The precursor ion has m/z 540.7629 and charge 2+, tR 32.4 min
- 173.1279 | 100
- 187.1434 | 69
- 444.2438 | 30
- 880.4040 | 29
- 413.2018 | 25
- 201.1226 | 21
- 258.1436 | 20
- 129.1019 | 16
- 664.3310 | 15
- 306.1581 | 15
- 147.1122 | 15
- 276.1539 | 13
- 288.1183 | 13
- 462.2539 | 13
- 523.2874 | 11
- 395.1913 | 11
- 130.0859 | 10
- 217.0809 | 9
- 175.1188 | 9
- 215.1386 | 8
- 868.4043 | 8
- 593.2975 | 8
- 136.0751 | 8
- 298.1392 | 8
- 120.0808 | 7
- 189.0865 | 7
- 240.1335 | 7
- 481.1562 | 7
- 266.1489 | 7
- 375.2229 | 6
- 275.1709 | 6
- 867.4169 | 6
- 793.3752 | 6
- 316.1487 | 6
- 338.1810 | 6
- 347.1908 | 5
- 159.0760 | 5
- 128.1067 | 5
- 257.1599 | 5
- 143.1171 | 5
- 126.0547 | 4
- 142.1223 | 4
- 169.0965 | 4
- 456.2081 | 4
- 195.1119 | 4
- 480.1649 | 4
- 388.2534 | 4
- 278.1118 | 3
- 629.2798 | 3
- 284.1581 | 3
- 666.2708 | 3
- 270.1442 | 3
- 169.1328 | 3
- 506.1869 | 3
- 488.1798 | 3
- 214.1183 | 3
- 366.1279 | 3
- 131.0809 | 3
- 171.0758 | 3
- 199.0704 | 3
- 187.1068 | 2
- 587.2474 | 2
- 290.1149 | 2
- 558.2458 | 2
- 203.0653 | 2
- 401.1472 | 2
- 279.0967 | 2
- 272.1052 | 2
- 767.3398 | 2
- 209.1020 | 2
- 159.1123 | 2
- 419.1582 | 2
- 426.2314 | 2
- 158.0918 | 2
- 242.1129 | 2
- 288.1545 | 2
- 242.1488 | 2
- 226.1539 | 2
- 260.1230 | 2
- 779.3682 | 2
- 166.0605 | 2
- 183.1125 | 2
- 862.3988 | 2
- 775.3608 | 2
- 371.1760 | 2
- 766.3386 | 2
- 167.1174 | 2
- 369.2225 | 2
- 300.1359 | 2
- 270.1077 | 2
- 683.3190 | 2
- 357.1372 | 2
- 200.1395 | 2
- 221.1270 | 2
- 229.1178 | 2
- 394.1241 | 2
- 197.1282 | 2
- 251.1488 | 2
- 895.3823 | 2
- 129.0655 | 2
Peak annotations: 147.11 (y1 +K), 276.15 (y2 +E), 375.22 (y3 +V), 462.25 (y4 +S), 593.30 (y5 +M), 664.33 (y6 +A), 793.38 (y7 +E), 880.40 (y8 +S), 201.12 (b2 +SL), 288.15 (b3 +S), 129.10 (y1-H2O), 130.09 (y1-NH3), 258.14 (y2-H2O), 444.24 (y4-H2O), 775.36 (y7-H2O), 862.40 (y8-H2O), 183.11 (b2-H2O), 270.14 (b3-H2O), 173.13 (a2), 159.11 (SV-CO internal), 169.10 (SV-H2O internal), 187.11 (SV internal), 189.09 (SE-CO internal), 199.07 (SE-H2O internal), 217.08 (SE internal), 229.12 (VE internal), 270.11 (SEA-H2O internal), 272.11 (AMS-H2O internal), 288.12 (SEA internal), 290.11 (AMS internal), 298.14 (SVE-H2O internal), 316.15 (SVE internal), 419.16 (SEAM internal)
Candidates: {"SLSEAMSVEK": 0.99}
Calculated mass: 1079.5169 Da; Error: -5.2 ppm; Intensity explained: 52%; Bond coverage: 8 of 9; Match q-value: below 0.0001; Measured neutral mass: 1079.511 Da; Residues whose order the peaks leave open: S1-L2

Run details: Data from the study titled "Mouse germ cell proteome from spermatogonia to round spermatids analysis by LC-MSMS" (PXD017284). organism=Mus musculus. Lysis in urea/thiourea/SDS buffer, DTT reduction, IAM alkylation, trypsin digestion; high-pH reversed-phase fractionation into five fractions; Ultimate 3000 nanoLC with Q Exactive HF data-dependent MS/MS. Conditions of this sample: material: male germ cells; fraction: fraction 1. Cleavage enzyme: trypsin. Acquisition: HCD on Q Exactive HF.